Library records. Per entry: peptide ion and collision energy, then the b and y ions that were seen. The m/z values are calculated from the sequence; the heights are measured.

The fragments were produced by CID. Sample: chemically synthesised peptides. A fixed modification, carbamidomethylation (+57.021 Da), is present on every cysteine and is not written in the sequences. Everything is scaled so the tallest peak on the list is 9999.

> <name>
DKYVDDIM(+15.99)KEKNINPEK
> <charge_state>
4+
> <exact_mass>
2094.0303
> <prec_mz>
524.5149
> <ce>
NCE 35
No.       Ion m/z   rel_int   assignment
=======================================
1         147.113   13        y1
2         187.108   285       y3++
3         204.100   34        b3++
4         244.129   954       b2
5         276.155   228       y2
6         281.496   69        y7+++
7         300.671   232       y5++
8         311.148   177       b5++
9         357.693   335       y6++
10        367.208   165       y9+++
11        373.208   1731      y3
12        375.515   179       b9+++
13        407.193   1022      b3
14        416.220   1011      y10+++
15        418.529   246       b10+++
16        421.740   312       y7++
17        425.203   415       b7++
18        453.915   9999      y11+++
19        486.261   2286      y8++
20        487.251   1942      y4
21        492.257   4143      y12+++
22        498.721   1623      b8++
23        499.241   1337      b12+++
24        506.261   2317      b4
25        530.599   262       y13+++
26        550.309   958       y9++
27        563.622   5493      y14+++
28        600.335   2153      y5
29        607.301   1135      b15+++
30        621.288   2588      b5
31        623.827   2890      y10++
32        627.290   687       b10++
33        650.316   2602      b16+++
34        660.675   985       y16+++
35        680.369   1445      y11++
36        691.337   1031      b11++
37        714.378   1117      y6
38        736.315   2444      b6
39        748.359   341       b12++
40        795.396   4069      y13++
41        804.901   377       b13++
42        842.473   161       y7
43        844.930   426       y14++
44        849.399   321       b7
45        861.922   383       b14++
46        910.448   54        b15++
47        926.461   29        y15++
48        971.516   112       y8
49        990.509   15        y16++
50        996.434   101       b8
51        1099.611  35        y9
52        1124.529  13        b9
53        1253.572  21        b10
54        1381.667  11        b11
//

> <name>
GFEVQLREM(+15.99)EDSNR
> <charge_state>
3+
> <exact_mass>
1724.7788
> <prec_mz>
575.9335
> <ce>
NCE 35
No.       Ion m/z   rel_int   assignment
=======================================
1         175.119   87        y1
2         205.097   1598      b2
3         246.114   33        y4++
4         289.162   54        y2
5         334.140   1266      b3
6         376.194   623       y3
7         384.153   397       y6++
8         415.730   541       b7++
9         433.208   1450      b4
10        448.674   728       y7++
11        491.221   713       y4
12        526.725   5649      y8++
13        553.769   811       b9++
14        561.267   1315      b5
15        583.267   4174      y9++
16        618.290   421       b10++
17        620.263   605       y5
18        647.296   8129      y10++
19        674.351   1376      b6
20        696.830   8149      y11++
21        719.319   50        b12++
22        761.352   9999      y12++
23        767.299   309       y6
24        776.341   132       b13++
25        830.452   369       b7
26        834.886   43        y13++
27        896.341   670       y7
28        959.495   147       b8
29        1106.530  5         b9
//

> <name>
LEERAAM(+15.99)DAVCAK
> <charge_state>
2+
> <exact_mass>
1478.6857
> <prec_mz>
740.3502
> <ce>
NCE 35
No.       Ion m/z   rel_int   assignment
=======================================
1         218.150   435       y2
2         243.134   115       b2
3         332.160   55        y6++
4         372.177   59        b3
5         378.181   3462      y3
6         441.196   97        y8++
7         466.711   376       b8++
8         477.249   1197      y4
9         502.229   903       b9++
10        528.278   746       b4
11        548.286   7304      y5
12        551.763   371       b10++
13        554.766   1798      y10++
14        599.315   511       b5
15        619.287   9999      y11++
16        631.779   474       b11++
17        663.313   1321      y6
18        667.297   815       b12++
19        670.352   577       b6
20        683.808   350       y12++
21        810.348   387       y7
22        817.387   875       b7
23        881.386   279       y8
24        932.414   7055      b8
25        952.423   582       y9
26        1003.451  2019      b9
27        1102.520  6171      b10
28        1108.524  92        y10
29        1237.566  100       y11
30        1262.550  1727      b11
31        1333.588  2353      b12
//

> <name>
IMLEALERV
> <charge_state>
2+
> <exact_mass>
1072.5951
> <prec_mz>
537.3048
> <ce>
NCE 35
No.       Ion m/z   rel_int   assignment
=======================================
1         245.132   2661      b2
2         274.187   760       y2
3         294.179   5         y5++
4         358.216   777       b3
5         403.230   1543      y3
6         415.243   976       y7++
7         478.765   9999      b8++
8         480.763   293       y8++
9         487.258   1273      b4
10        516.314   1659      y4
11        558.296   801       b5
12        587.351   2398      y5
13        671.380   940       b6
14        716.394   2407      y6
15        800.422   523       b7
16        829.478   6845      y7
17        956.523   437       b8
18        960.518   332       y8
//

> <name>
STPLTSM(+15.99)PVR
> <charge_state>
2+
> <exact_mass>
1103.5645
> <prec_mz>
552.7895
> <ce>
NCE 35
No.       Ion m/z   rel_int   assignment
=======================================
1         175.119   51        y1
2         189.087   81        b2
3         274.187   7         y2
4         286.140   7         b3
5         303.157   1         y5++
6         353.681   13        y6++
7         371.240   448       y3
8         399.224   138       b4
9         410.223   6         y7++
10        458.750   9999      y8++
11        500.271   173       b5
12        509.273   41        y9++
13        518.276   134       y4
14        587.304   46        b6
15        605.308   369       y5
16        706.355   398       y6
17        734.339   251       b7
18        819.439   53        y7
19        831.392   12        b8
20        916.492   451       y8
21        930.460   147       b9
//

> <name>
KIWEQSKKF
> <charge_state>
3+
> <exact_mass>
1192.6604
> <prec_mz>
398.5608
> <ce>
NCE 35
No.       Ion m/z   rel_int   assignment
=======================================
1         166.086   1134      y1
2         211.642   36        y3++
3         242.186   331       b2
4         255.158   269       y4++
5         279.158   134       b4++
6         294.181   602       y2
7         319.187   1614      y5++
8         343.187   180       b5++
9         383.708   1196      y6++
10        422.276   219       y3
11        428.266   330       b3
12        450.751   593       b7++
13        476.748   8588      y7++
14        509.308   1037      y4
15        514.798   1018      b8++
16        533.290   9999      y8++
17        557.308   935       b4
18        637.367   306       y5
19        685.367   55        b5
20        766.409   495       y6
21        772.399   135       b6
22        900.494   220       b7
23        952.489   44        y7
//

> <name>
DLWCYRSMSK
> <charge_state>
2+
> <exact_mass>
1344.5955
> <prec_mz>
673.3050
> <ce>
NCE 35
No.       Ion m/z   rel_int   assignment
=======================================
1         229.118   454       b2
2         234.145   953       y2
3         304.663   27        y5++
4         365.185   324       y3
5         386.195   39        y6++
6         415.198   465       b3
7         447.700   118       b6++
8         452.217   793       y4
9         466.210   606       y7++
10        491.216   177       b7++
11        556.736   109       b8++
12        559.250   7655      y8++
13        575.228   292       b4
14        600.252   315       b9++
15        608.318   1595      y5
16        615.792   9999      y9++
17        738.292   101       b5
18        771.382   2490      y6
19        894.393   937       b6
20        931.412   5312      y7
21        981.425   286       b7
22        1112.465  2405      b8
23        1117.492  2275      y8
24        1199.497  2666      b9
//

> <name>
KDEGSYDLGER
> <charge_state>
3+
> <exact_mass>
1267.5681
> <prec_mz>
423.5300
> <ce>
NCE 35
No.       Ion m/z   rel_int   assignment
=======================================
1         152.584   17        y2++
2         175.119   335       y1
3         181.095   146       y3++
4         187.090   70        b3++
5         237.637   1439      y4++
6         244.129   75        b2
7         259.116   177       b5++
8         295.151   1127      y5++
9         304.162   1162      y2
10        340.648   553       b6++
11        361.183   9999      y3
12        373.172   186       b3
13        376.682   528       y6++
14        398.161   3003      b7++
15        430.193   82        b4
16        454.703   5522      b8++
17        474.267   2817      y4
18        483.214   688       b9++
19        513.230   54        y9++
20        517.225   1286      b5
21        547.735   151       b10++
22        589.294   1213      y5
23        680.289   839       b6
24        752.357   70        y6
25        795.316   2510      b7
26        908.400   31        b8
27        965.421   5         b9
//

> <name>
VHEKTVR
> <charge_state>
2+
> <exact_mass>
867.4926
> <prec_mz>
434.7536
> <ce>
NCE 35
No.       Ion m/z   rel_int   assignment
=======================================
1         175.119   905       y1
2         237.135   5278      b2
3         252.169   43        y4++
4         274.187   271       y2
5         298.164   88        b5++
6         347.698   400       b6++
7         366.177   1723      b3
8         375.235   989       y3
9         385.219   9867      y6++
10        494.272   186       b4
11        503.330   2590      y4
12        595.320   535       b5
13        632.373   9999      y5
14        694.388   445       b6
15        769.432   253       y6
//

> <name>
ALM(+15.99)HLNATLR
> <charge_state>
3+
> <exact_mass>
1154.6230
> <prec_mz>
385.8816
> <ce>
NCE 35
No.       Ion m/z   rel_int   assignment
=======================================
1         144.605   7         y2++
2         175.119   411       y1
3         185.128   1091      b2
4         195.129   68        y3++
5         230.648   68        y4++
6         235.115   31        b4++
7         288.203   499       y2
8         291.657   98        b5++
9         332.164   71        b3
10        344.211   193       y6++
11        348.679   754       b6++
12        389.251   91        y3
13        412.741   721       y7++
14        434.721   98        b8++
15        460.288   857       y4
16        469.223   354       b4
17        486.258   9999      y8++
18        491.263   44        b9++
19        542.800   1808      y9++
20        574.331   437       y5
21        582.307   129       b5
22        687.415   163       y6
23        696.350   94        b6
24        767.387   61        b7
25        824.474   39        y7
26        868.435   6         b8
//

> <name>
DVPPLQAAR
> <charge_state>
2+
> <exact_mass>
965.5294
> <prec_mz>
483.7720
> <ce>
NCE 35
No.       Ion m/z   rel_int   assignment
=======================================
1         175.119   20        y1
2         215.103   234       b2
3         223.130   3         y4++
4         246.156   13        y2
5         312.155   62        b3
6         317.193   16        y3
7         328.198   6         y6++
8         376.724   9999      y7++
9         409.208   10        b4
10        426.259   38        y8++
11        445.252   34        y4
12        522.292   24        b5
13        558.336   5         y5
14        650.351   18        b6
15        655.389   215       y6
16        721.388   15        b7
17        752.441   936       y7
18        792.425   12        b8
19        851.510   1         y8
//

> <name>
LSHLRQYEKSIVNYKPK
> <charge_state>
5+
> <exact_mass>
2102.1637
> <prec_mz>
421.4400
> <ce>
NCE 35
No.       Ion m/z   rel_int   assignment
=======================================
1         122.586   37        y2++
2         124.758   320       y3+++
3         147.113   1044      y1
4         179.113   179       y4+++
5         201.123   2505      b2
6         203.127   97        b5+++
7         217.127   217       y5+++
8         226.137   1876      b4++
9         244.166   2942      y2
10        245.814   71        b6+++
11        250.150   297       y6+++
12        268.166   792       y4++
13        287.845   492       y7+++
14        300.168   374       b7+++
15        304.187   688       b5++
16        316.855   1996      y8+++
17        325.187   2057      y5++
18        338.182   1357      b3
19        359.554   967       y9+++
20        368.217   1188      b6++
21        372.261   2038      y3
22        374.721   9340      y6++
23        385.880   1489      b9+++
24        402.568   6918      y10+++
25        431.263   1809      y7++
26        449.748   2031      b7++
27        451.266   1857      b4
28        452.586   3515      b11+++
29        456.922   1855      y11+++
30        474.779   3798      y8++
31        485.609   3962      b12+++
32        514.270   5952      b8++
33        523.623   2597      b13+++
34        535.324   9999      y4
35        551.642   1478      y13+++
36        578.317   6152      b9++
37        589.337   8359      y14+++
38        603.348   1053      y10++
39        620.676   325       b15+++
40        621.833   4541      b10++
41        649.367   4585      y5
42        653.027   56        b16+++
43        678.375   405       b11++
44        684.880   578       y11++
45        735.426   208       b6
46        748.435   1673      y6
47        784.931   649       b13++
48        826.960   15        y13++
49        861.519   156       y7
50        866.462   183       b14++
51        883.502   29        y14++
52        898.489   173       b7
53        948.551   111       y8
54        1027.532  701       b8
55        1155.627  26        b9
//

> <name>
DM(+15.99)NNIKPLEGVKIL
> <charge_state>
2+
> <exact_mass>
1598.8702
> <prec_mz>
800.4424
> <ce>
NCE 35
No.       Ion m/z   rel_int   assignment
=======================================
1         245.186   107       y2
2         263.070   132       b2
3         373.281   696       y3
4         377.113   66        b3
5         386.252   51        y7++
6         415.197   28        b7++
7         472.349   126       y4
8         491.155   633       b4
9         529.371   433       y5
10        536.261   44        b9++
11        555.368   86        y10++
12        564.771   248       b10++
13        604.240   2680      b5
14        612.390   196       y11++
15        614.306   197       b11++
16        658.413   391       y6
17        669.411   2328      y12++
18        678.353   1136      b12++
19        732.334   236       b6
20        734.895   9999      b13++
21        742.929   3615      y13++
22        771.497   250       y7
23        829.387   69        b7
24        868.550   2253      y8
25        942.471   423       b8
26        996.645   1465      y9
27        1071.514  846       b9
28        1109.729  319       y10
29        1128.535  444       b10
30        1223.772  142       y11
31        1227.604  4072      b11
32        1337.815  161       y12
33        1355.699  420       b12
34        1468.783  7         b13
//

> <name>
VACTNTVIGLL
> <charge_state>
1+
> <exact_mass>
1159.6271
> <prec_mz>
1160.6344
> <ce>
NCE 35
No.       Ion m/z   rel_int   assignment
=======================================
1         331.143   16        b3
2         415.292   45        y4
3         432.191   72        b4
4         514.360   81        y5
5         546.234   220       b5
6         615.408   133       y6
7         647.282   604       b6
8         729.451   2384      y7
9         746.350   1680      b7
10        830.498   132       y8
11        859.434   3547      b8
12        916.456   1822      b9
13        990.529   363       y9
14        1029.540  9999      b10
15        1061.566  18        y10
//